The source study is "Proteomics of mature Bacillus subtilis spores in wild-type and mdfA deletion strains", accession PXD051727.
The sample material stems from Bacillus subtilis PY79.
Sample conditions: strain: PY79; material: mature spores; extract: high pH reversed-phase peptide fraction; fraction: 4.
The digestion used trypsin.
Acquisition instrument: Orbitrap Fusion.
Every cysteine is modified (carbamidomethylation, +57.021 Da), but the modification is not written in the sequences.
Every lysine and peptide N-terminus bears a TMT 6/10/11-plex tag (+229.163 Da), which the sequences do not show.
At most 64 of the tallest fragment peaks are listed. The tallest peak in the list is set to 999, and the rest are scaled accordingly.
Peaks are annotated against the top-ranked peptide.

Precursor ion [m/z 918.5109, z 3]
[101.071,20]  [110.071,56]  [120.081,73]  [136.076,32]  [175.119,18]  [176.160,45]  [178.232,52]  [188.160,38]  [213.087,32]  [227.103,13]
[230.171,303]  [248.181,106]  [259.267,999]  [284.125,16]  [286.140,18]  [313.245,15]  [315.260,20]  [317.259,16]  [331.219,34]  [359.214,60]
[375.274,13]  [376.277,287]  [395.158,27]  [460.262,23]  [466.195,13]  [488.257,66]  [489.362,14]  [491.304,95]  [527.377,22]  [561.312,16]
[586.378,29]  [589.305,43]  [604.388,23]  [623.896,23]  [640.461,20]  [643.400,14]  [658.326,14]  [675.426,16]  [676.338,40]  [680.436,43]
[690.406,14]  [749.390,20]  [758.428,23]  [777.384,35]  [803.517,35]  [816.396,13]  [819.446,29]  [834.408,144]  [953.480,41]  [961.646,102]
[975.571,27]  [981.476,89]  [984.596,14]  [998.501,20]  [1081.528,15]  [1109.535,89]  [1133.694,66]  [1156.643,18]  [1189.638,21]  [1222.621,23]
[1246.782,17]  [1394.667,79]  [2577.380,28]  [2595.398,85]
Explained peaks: y1 376.277, y2 491.304, y3 604.388, y4 961.646, y6 1133.694, y7 1246.782, y7++ 623.896, y8++ 680.436, b1 359.214, b2 488.257, b3 589.305, b4 676.338, b5 777.384, b6 834.408, b7 981.476, b8 1109.535, b9 1222.621, b11 1394.667, b18++ 1189.638, y3-H2O 586.378, b4-H2O 658.326, b6-H2O 816.396, a1 331.219, a2 460.262, a3 561.312, a5 749.390, a7 953.480, LGD internal 286.140, IGDK internal 643.400, Q immonium 101.071, F immonium 120.081, tag ion 230.171
Peptide call: EETSTGFQLGDLIGDKLN(deam)K
How sure: 99%
Chemical formula: C113[13C]12H204N25[15N]3O40; Calculated mass: 2752.5103 Da; Matched intensity: 51%; Cleavages seen: 16 of 18; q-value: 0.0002; Source protein: Small ribosomal subunit protein bS1 homolog (ypfD, P38494); Protein's organism: Bacillus subtilis; Precursor neutral mass: 2752.511 Da; Stretches of unproven order: G10-D11, G14-D15